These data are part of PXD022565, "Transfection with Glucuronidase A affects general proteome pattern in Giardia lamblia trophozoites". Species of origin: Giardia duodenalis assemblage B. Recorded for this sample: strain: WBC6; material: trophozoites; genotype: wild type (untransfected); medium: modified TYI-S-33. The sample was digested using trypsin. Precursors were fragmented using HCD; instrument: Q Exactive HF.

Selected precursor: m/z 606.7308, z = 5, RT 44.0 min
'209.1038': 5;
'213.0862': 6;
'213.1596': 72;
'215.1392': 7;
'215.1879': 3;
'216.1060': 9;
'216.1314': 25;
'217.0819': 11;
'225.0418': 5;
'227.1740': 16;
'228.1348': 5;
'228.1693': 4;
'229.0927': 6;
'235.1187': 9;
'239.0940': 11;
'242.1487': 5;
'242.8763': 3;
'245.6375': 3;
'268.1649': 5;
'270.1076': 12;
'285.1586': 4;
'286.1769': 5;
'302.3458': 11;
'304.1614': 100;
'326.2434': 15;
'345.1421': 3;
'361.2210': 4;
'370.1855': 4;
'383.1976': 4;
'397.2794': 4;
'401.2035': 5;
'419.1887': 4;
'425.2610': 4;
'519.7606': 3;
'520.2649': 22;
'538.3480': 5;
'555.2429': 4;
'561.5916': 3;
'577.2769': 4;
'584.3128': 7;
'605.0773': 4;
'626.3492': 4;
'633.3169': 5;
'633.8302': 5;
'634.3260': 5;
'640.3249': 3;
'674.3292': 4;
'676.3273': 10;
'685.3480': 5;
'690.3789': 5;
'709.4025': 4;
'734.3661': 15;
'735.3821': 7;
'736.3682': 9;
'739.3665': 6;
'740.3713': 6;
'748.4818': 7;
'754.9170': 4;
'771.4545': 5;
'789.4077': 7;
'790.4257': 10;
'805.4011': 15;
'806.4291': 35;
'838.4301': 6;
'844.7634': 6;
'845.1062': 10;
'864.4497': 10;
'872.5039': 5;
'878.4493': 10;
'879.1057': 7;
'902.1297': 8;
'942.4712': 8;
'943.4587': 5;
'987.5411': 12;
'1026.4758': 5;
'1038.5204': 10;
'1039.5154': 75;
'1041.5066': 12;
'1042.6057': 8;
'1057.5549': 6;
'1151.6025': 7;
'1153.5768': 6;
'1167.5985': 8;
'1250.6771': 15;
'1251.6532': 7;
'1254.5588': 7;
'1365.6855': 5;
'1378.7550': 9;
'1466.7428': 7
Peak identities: y2 (304.1614) | y3 (419.1887) | y5 (633.3169) | y6 (734.3661) | y7 (805.4011) | y8 (942.4712) | y9 (1039.5154) | y9^2+ (520.2649) | y12^2+ (690.3789) | y13^2+ (754.9170) | y14^2+ (790.4257) | y22^3+ (806.4291) | y23^3+ (844.7634) | y24^3+ (878.4493) | y25^3+ (902.1297) | b2 (213.1596) | b3 (326.2434) | b4 (397.2794) | b11 (1167.5985) | b11^2+ (584.3128) | y21-H2O^2+ (1151.6025) | b19-NH3^2+ (987.5411) | int HA (209.1038) | int DP (213.0862) | int TL (215.1392) | int TD (217.0819) | int IL (227.1740) | int VK (228.1693) | int PH (235.1187) | int AVA (242.1487) | int LAT-H2O (268.1649) | int LAT (286.1769) | int LATD (401.2035)
Sequence: VILATDPDADRIAVAELVKPHATTLDER
Reliability: secure
Chemical formula: C132H221N37O44 | Theoretical neutral mass: 3028.6193 Da | Precursor mass error: -0.6 ppm | Bonds covered: 16 of 27 | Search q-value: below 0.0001 | Neutral mass: 3028.618 Da | Stretches of unproven order: V1-I2, P7-R11, I12-V14, L17-K19, T24-L25, E27-R28